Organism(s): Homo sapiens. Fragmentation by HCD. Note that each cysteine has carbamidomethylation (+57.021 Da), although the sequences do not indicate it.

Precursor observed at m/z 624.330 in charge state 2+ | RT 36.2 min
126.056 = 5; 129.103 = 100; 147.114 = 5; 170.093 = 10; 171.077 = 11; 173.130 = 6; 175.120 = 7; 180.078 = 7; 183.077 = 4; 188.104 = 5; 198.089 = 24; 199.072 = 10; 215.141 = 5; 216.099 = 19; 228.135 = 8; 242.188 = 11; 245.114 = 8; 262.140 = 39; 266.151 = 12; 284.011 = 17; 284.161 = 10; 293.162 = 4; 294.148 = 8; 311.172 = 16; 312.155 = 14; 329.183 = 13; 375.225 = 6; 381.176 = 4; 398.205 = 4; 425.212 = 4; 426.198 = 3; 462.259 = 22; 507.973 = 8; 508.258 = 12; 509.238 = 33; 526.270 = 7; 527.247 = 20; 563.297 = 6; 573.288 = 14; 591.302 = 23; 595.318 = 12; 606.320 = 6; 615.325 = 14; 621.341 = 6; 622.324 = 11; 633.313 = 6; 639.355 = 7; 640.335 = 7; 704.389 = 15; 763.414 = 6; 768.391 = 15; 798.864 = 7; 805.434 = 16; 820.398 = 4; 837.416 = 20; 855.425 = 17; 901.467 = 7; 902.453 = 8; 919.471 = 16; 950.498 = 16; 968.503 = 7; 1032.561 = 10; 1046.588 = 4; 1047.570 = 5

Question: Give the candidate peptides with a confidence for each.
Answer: QSINTIESLKD
Estimated confidence: confident

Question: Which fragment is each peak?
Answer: 188.10 = a2, 198.09 = b2-H2O, 199.07 = b2-NH3, 215.14 = internal TI, 216.10 = b2, 228.14 = internal IN, 242.19 = internal LK, 245.11 = y2-NH3, 262.14 = y2, 311.17 = b3-H2O, 312.16 = b3-NH3, 329.18 = b3, 375.23 = y3, 425.21 = b4-H2O, 426.20 = b4-NH3, 462.26 = y4, 526.27 = b5-H2O, 527.25 = b5-NH3, 573.29 = y5-H2O, 591.30 = y5, 615.33 = prec-H2O++, 639.36 = b6-H2O, 640.34 = b6-NH3, 704.39 = y6, 768.39 = b7-H2O, 805.43 = y7, 855.43 = b8-H2O, 901.47 = y8-H2O, 902.45 = y8-NH3, 919.47 = y8, 968.50 = b9-H2O, 1032.56 = y9

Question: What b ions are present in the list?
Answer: b2 and b3.

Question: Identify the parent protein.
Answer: Exocyst complex component 3 (EXOC3, O60645), residues 88 to 98.

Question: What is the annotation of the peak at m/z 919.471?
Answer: The m/z 919.471 peak is y8, meaning the last 8 residues (NTIESLKD), charge 1+.